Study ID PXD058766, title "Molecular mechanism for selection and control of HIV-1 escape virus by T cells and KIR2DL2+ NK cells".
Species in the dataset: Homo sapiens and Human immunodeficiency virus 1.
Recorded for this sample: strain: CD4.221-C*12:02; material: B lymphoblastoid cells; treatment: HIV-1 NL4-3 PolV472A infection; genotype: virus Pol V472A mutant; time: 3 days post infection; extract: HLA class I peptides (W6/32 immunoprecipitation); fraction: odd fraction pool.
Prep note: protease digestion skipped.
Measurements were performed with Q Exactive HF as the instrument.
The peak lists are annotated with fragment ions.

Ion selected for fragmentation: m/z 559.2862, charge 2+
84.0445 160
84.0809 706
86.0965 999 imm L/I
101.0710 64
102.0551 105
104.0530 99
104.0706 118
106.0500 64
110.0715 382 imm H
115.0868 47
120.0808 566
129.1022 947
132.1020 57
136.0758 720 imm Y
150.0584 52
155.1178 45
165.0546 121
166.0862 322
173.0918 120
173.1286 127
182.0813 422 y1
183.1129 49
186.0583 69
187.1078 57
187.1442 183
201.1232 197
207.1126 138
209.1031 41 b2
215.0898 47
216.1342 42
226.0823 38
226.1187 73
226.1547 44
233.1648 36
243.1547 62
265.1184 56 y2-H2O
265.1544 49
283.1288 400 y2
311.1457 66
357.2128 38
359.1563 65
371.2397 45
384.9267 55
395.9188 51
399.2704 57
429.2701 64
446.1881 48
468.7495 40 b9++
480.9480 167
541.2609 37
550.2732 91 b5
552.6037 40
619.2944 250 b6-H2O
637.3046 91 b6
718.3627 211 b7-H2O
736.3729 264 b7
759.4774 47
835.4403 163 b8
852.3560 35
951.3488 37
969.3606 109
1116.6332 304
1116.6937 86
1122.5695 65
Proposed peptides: {"HANNLSVVTY": 0.99}
Modifications: none
Precursor error: +1.3 ppm
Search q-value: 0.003
Protein's organism: Homo sapiens
Measured neutral mass: 1116.558 Da